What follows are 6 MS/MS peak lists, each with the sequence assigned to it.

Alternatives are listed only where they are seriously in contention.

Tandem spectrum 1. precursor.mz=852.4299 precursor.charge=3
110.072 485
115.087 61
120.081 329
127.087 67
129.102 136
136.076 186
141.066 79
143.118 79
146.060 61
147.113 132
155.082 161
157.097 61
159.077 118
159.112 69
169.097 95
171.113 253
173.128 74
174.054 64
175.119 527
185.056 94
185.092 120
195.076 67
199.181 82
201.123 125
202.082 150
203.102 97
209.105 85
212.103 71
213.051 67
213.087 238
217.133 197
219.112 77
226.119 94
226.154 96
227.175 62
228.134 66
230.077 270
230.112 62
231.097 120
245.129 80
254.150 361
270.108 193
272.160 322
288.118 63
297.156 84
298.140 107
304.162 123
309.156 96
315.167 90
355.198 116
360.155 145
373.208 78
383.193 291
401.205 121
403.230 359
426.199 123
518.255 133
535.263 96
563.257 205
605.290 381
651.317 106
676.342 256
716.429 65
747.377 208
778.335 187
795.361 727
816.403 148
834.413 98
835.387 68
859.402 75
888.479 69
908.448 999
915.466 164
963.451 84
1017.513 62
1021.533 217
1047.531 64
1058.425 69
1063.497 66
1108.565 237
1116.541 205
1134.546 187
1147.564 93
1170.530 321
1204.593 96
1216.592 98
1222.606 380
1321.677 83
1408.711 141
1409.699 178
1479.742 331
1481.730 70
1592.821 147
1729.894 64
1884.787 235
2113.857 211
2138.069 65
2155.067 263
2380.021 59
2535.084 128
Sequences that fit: {"LGTEPAEQHLASVNSILW(kyn)SDVER": "90%"}
Fragment matches: y7 = 908.448 | y6 = 795.361 | y1 = 175.119 | Imm-H = 110.072 | y5 = 605.290 | y10 = 1222.606 | b3-H2O = 254.150 | y3 = 403.230 | y13 = 1479.742 | b3 = 272.160 | b4-H2O = 383.193 | y19 = 2155.067 | int PAEQHL = 676.342 | b2 = 171.113 | int TE-H2O = 213.087 | y9 = 1108.565 | y8 = 1021.533 | int PAEQH = 563.257 | int GTE-H2O = 270.108 | y6-NH3 = 778.335 | int NS = 202.082 | y14 = 1592.821 | y12 = 1408.711 | y4 = 518.255 | int SI = 201.123 | y2 = 304.162 | int PAEQ = 426.199 | b4 = 401.205 | int TE = 231.097 | int GT = 159.077 | int EPA = 298.140 | b12-H2O = 1216.592 | int TE-CO = 203.102 | y10-H2O = 1204.593 | int PA = 169.097 | b11 = 1147.564 | int NSI = 315.167 | int NSI-H2O = 297.156 | b9 = 963.451 | y11 = 1321.677 | int IL-CO = 199.181 | int GT-H2O = 141.066 | a2 = 143.118 | a4 = 373.208 | int SI-CO = 173.128 | y19-NH3 = 2138.069 | y15 = 1729.894 | int GTE = 288.118 | int IL = 227.175

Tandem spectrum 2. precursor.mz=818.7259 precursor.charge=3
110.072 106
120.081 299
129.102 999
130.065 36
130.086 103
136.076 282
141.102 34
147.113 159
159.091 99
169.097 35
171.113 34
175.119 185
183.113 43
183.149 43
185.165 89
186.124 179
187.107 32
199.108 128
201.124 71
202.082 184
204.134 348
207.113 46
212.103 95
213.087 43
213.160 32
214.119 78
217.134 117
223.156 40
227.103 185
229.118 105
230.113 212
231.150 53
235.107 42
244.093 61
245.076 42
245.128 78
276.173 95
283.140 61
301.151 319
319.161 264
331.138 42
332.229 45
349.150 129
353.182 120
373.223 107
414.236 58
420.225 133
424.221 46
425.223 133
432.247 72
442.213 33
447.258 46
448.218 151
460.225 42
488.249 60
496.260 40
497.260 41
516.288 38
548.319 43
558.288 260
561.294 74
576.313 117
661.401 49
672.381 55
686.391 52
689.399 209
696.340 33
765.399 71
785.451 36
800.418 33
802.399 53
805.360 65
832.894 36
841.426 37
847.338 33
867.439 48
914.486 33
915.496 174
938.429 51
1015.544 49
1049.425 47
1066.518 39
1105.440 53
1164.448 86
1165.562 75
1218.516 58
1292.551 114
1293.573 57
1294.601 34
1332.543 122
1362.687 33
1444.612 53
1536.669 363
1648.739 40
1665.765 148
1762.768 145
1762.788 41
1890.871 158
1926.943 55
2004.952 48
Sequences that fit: {"KFSNVIPEPFKDEDDEEIDGK with an M+3 precursor": "99%"}
Fragment matches: y1-H2O = 129.102 | y13 = 1536.669 | y2 = 204.134 | y3-H2O = 301.151 | Imm-F = 120.081 | y3 = 319.161 | b6 = 689.399 | y2-H2O = 186.124 | b8 = 915.496 | y1 = 147.113 | b16 = 1890.871 | int FSNV = 448.218 | y15 = 1762.768 | int FSN = 349.150 | b5 = 576.313 | y11 = 1292.551 | int PFK = 373.223 | y1-NH3 = 130.086 | b2 = 276.173 | y10 = 1164.448 | y5 = 561.294 | y4 = 432.247 | y7 = 805.360 | int PFKD = 488.249 | y4-H2O = 414.236 | b6-NH3 = 672.381 | y16 2+ = 938.429 | a6 = 661.401 | y9 = 1049.425 | a5 = 548.319 | b4-NH3 = 460.225 | int FSN-H2O = 331.138 | y2-NH3 = 187.107

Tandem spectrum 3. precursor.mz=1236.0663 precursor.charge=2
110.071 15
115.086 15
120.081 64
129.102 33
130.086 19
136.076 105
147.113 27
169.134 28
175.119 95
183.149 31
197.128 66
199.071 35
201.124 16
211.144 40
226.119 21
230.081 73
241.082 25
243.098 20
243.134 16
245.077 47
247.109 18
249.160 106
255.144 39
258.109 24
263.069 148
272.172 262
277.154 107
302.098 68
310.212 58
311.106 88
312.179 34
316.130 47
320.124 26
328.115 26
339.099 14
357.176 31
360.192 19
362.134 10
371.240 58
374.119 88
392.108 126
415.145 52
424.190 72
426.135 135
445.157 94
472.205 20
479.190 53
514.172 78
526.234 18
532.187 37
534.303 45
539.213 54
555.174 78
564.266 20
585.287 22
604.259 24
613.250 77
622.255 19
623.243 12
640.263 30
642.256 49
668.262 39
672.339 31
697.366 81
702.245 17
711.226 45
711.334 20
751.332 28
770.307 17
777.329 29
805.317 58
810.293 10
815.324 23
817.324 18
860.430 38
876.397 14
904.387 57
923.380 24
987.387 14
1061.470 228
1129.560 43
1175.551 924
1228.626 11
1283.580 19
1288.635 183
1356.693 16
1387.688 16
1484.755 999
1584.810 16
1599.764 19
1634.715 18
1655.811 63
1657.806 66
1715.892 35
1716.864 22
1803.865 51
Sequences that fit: {"IYM(ox)DEFGDPVIPW(diox)YYYVPR": "90%"}
Fragment matches: y11 = 1484.755 | y8 = 1175.551 | y2 = 272.172 | y7-NH3 = 1061.470 | y9 = 1288.635 | int M(ox)D = 263.069 | int YM(ox)D = 426.135 | b2 = 277.154 | a2 = 249.160 | Imm-Y = 136.076 | y1 = 175.119 | int YM(ox) = 311.106 | y5 = 697.366 | int YM(ox)DE = 555.174 | b3 = 424.190 | int PV = 197.128 | Imm-F = 120.081 | y3 = 371.240 | int PW(diox)YYY = 805.317 | int PVI = 310.212 | int PW(diox)YYYV = 904.387 | b4 = 539.213 | int PW(diox)Y = 479.190 | y14 = 1803.865 | int PW(diox)YY = 642.256 | int PW(diox) = 316.130 | int DE = 245.077 | y4 = 534.303 | int IP = 211.144 | b5 = 668.262 | y2-NH3 = 255.144 | y6 = 860.430 | int IP-CO = 183.149 | a5 = 640.263 | b6-CH4SO = 751.332 | int PV-CO = 169.134 | int FGD = 320.124 | b8-CH4SO = 923.380 | b5-CH4SO = 604.259 | b6 = 815.324 | b3-CH4SO = 360.192

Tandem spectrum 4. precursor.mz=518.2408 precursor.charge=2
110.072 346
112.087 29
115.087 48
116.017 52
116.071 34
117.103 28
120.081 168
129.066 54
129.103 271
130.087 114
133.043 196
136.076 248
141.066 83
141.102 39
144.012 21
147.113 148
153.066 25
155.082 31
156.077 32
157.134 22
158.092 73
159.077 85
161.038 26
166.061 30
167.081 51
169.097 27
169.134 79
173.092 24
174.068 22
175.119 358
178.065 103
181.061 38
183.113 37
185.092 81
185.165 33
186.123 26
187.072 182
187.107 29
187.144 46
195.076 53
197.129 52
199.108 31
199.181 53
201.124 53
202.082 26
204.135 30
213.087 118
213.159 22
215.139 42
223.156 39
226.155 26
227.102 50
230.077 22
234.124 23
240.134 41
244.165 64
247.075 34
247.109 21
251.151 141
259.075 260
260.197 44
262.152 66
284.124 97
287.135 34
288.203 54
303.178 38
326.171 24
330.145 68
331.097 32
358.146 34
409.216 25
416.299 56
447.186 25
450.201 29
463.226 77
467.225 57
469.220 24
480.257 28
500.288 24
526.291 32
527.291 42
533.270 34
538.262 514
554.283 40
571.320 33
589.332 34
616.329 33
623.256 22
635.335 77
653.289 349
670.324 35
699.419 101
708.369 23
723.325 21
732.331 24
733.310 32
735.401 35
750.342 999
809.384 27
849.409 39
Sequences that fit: {"ADVPDAYER": "99%"}
Fragment matches: y6 = 750.342 | y4 = 538.262 | y1 = 175.119 | y5 = 653.289 | Imm-Y = 136.076 | b2 = 187.072 | int PDA = 284.124 | a2 = 159.077 | y1-NH3 = 158.092 | y3 = 467.225 | y7 = 849.409 | y2-NH3 = 287.135 | y6-NH3 = 733.310 | Imm-R-NH3 = 112.087 | y3-NH3 = 450.201 | int PDAY = 447.186

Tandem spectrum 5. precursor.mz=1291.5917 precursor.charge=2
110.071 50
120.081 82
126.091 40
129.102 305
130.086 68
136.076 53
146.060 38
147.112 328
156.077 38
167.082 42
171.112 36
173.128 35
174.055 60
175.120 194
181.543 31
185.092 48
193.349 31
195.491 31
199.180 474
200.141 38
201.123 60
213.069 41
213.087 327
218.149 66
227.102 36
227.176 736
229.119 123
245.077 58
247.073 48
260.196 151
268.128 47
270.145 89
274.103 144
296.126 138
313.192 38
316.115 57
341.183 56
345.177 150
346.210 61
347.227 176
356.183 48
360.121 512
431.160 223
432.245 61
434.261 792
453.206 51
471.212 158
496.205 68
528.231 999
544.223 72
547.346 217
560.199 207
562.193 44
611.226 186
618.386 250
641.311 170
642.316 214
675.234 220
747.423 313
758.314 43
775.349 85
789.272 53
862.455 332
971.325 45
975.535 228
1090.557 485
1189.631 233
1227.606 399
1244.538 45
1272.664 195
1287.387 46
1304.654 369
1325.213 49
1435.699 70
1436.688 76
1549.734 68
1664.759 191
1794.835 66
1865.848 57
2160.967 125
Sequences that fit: {"LLMPDM(ox)AEDNMDVDIDEAISSLK with an M+1 precursor": "85%", "LLM(ox)PDMAEDNMDVDIDEAISSLK with an M+1 precursor": "10%"}
Too few site-determining ions to place the modification firmly.
Fragment matches, taking the likeliest candidate: y4 = 434.261 | b2 = 227.176 | int PDM(ox) = 360.121 | y10 = 1090.557 | a2 = 199.180 | y12 = 1304.654 | y8 = 862.455 | y1 = 147.112 | int PD = 213.087 | y7 = 747.423 | y1-H2O = 129.102 | y6 = 618.386 | y11 = 1189.631 | y9 = 975.535 | int PDM(ox)A = 431.160 | y5 = 547.346 | int PDM(ox)AE = 560.199 | y15 = 1664.759 | y3 = 347.227 | y2 = 260.196 | int DI = 229.119 | y13 = 1435.699 | y14 = 1549.734 | y1-NH3 = 130.086 | int IS = 201.123 | int ED = 245.077 | int AED = 316.115 | int PD-CO = 185.092 | int MD = 247.073 | int IS-CO = 173.128

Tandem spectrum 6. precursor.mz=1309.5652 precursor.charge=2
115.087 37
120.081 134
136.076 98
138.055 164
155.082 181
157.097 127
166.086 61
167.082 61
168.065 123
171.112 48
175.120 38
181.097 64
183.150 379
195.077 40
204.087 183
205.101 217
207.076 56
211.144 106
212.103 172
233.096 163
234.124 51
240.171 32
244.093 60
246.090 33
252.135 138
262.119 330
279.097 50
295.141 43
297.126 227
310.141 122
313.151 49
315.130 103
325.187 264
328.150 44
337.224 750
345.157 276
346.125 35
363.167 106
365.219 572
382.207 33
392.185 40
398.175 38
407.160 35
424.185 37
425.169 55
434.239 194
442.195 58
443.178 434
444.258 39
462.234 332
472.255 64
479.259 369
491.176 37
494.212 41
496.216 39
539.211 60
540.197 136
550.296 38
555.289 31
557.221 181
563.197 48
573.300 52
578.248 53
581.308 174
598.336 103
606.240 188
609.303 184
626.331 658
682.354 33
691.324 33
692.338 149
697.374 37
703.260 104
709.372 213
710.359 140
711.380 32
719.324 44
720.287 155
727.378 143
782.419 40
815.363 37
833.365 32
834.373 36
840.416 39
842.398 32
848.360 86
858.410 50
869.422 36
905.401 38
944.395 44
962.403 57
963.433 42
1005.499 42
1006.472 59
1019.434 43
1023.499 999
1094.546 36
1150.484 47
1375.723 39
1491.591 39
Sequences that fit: {"NPTEDYLEGMMNEAPGPINFTMF": "99%"}
Fragment matches: y9 = 1023.499 | int PGPINF = 626.331 | int PGPI = 365.219 | int PTED = 443.178 | int PGPIN = 479.259 | int NFT-H2O = 345.157 | int PIN = 325.187 | y2 = 297.126 | int PTEDY = 606.240 | b5 = 557.221 | b2 = 212.103 | b6 = 720.287 | int PGP = 252.135 | b5-NH3 = 540.197 | Imm-F = 120.081 | int PTE-H2O = 310.141 | int NFT = 363.167 | b6-NH3 = 703.260 | int NEA = 315.130 | Imm-Y = 136.076 | int PINF = 472.255 | y1 = 166.086 | b5-H2O = 539.211 | y9-NH3 = 1006.472 | b4 = 442.195 | b8 = 962.403 | b4-NH3 = 425.169 | int PINFT = 573.300 | b3 = 313.151 | b10 = 1150.484 | int PTE = 328.150 | int PTEDYL = 719.324 | b8-H2O = 944.395 | b3-H2O = 295.141 | b9 = 1019.434 | y9-H2O = 1005.499 | b2-NH3 = 195.077 | int DYL = 392.185 | y3 = 398.175 | b4-H2O = 424.185 | b7-H2O = 815.363 | y7 = 869.422 | y10 = 1094.546 | int TED = 346.125 | int GPIN = 382.207 | b7 = 833.365

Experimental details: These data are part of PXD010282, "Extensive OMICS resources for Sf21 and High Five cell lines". Organisms in this study: Spodoptera frugiperda and Trichoplusia ni. The peptides come from proteins digested with trypsin. Fragments with a clear isotope pattern were recalculated as singly charged ions.